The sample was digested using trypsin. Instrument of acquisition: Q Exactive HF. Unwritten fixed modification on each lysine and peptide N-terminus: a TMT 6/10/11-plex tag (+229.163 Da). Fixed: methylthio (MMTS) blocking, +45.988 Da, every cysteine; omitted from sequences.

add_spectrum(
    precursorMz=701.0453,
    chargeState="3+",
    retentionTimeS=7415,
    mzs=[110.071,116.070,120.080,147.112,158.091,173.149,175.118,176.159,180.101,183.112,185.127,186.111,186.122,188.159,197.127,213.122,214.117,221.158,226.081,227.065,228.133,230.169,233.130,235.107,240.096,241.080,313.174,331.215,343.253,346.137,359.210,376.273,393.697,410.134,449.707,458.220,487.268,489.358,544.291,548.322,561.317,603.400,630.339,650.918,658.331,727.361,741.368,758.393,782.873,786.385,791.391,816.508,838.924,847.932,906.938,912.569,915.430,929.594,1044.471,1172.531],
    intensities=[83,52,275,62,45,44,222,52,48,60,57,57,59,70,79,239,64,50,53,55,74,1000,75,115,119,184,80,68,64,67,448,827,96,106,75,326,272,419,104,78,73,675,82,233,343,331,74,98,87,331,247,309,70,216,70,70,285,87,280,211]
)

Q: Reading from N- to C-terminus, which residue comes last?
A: That is lysine (K).

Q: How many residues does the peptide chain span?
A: Residue count: 14.

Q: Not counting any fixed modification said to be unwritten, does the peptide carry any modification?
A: Modifications to report: none.

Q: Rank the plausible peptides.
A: {"EQGNQEEQLNVNLK": "99%"}

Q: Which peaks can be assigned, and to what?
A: internal-NV-CO (186.12); internal-NV (214.12); internal-LN (228.13); intact tag (230.17); a1 (331.22); b1 (359.21); y1 (376.27); b2 (487.27); y2 (489.36); b3 (544.29); y3 (603.40); a4 (630.34); b4 (658.33); a5 (758.39); b5 (786.39); y5 (816.51); y6-NH3 (912.57); b6 (915.43); y6 (929.59); b7 (1044.47); b8 (1172.53)

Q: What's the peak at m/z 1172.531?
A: What appears at m/z 1172.531 is b8, namely the first 8 residues (EQGNQEEQ), charge 1+.

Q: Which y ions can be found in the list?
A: y1, y2, y3, y5 and y6.

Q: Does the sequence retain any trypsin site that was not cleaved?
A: No.

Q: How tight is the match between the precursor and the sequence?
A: Against the calculated m/z of 701.0478, the error is -3.6 ppm.